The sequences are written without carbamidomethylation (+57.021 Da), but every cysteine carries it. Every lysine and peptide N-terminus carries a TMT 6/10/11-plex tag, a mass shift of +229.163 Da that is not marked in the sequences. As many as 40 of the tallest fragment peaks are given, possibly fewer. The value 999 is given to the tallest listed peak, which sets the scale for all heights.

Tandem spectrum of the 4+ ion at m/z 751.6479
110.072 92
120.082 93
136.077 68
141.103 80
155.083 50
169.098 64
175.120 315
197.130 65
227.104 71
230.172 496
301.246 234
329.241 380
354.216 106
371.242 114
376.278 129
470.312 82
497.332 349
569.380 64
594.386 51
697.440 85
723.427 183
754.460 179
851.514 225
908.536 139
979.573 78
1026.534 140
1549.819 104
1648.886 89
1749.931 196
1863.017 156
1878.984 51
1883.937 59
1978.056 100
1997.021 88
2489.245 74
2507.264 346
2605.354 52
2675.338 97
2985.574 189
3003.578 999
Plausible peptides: none found

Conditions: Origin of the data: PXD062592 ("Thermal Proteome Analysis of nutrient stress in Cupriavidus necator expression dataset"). Sample organism: Cupriavidus necator H16. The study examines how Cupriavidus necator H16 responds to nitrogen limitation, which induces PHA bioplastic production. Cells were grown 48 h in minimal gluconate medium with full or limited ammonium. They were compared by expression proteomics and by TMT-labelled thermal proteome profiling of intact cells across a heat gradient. Protein digestion was performed with trypsin. Instrument | Q Exactive. Fragment m/z values are singly charged equivalents where a charge could be assigned, and as recorded otherwise.